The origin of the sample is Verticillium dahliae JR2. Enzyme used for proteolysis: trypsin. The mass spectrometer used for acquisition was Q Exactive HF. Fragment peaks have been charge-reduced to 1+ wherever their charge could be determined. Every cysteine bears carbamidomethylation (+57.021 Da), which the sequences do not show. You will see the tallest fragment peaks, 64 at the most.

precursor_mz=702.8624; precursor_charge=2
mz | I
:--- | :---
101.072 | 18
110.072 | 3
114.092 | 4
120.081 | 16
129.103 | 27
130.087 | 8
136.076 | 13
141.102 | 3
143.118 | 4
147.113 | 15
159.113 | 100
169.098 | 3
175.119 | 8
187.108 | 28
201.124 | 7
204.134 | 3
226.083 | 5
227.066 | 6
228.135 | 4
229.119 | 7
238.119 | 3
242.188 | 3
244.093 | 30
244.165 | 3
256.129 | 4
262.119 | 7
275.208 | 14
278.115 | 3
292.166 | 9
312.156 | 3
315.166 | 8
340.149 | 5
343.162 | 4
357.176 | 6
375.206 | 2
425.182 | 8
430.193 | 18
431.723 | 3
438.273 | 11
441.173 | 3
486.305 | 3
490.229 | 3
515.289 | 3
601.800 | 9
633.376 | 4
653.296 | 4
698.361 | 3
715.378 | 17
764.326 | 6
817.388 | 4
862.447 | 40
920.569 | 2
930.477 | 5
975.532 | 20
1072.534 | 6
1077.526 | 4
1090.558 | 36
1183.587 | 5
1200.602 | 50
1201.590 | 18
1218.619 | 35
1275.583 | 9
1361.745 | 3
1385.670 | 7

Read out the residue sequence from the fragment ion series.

A precursor at m/z 702.8624 with charge 2+ means a neutral mass of 1403.710 Da.

Take water plus a proton (19.018) as the start and read the y series from the C-terminus:
y1 147.113: +128.095 = K
y2 275.208: +128.095 = K
y3 438.273: +163.065 = Y
y5 715.378: +277.105 = a gap that fits N + Y (order open)
y6 862.447: +147.069 = F
y7 975.532: +113.085 = L/I
y8 1090.558: +115.026 = D
y9 1218.619: +128.061 = Q
Last y -> MH+ (whole peptide): 186.10 = a gap that fits W, or S + V (order open)

In the b series, reading runs from the N-terminus and begins at a proton (1.007):
b2 187.108: +186.101 = a gap that fits S + V (order open)
b3 315.166: +128.058 = Q
b4 430.193: +115.027 = D

These steps get as far as (186.101 Da)QDLF(277.105 Da)YKK, leaving the gaps open. Leu and Ile weigh the same, so both are written L.

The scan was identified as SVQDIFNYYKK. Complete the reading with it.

The gap of 186.101 is SV, calculated 186.100.
The gap of 277.105 is NY, calculated 277.106.
Total: 1403.709 Da calculated, 1403.710 Da from the precursor.

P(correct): 99%
Ions assigned: imm. Q 101.072, imm. F 120.081, y1-H2O 129.103, y1-NH3 130.087, imm. Y 136.076, y1 147.113, a2 159.113, b2-H2O 169.098, b2 187.108, internal-DI-CO 201.124, internal-VQ 228.135, internal-DI 229.119, internal-QD 244.093, internal-FN 262.119, y2 275.208, internal-NY 278.115, internal-YK 292.166, b3 315.166, internal-VQD 343.162, internal-QDI 357.176, internal-IFN 375.206, internal-FNY 425.182, b4 430.193, y6++ 431.723, y3 438.273, internal-DIFN 490.229, y5 715.378, y6 862.447, y7 975.532, y8 1090.558, y9-H2O 1200.602, y9-NH3 1201.590, y9 1218.619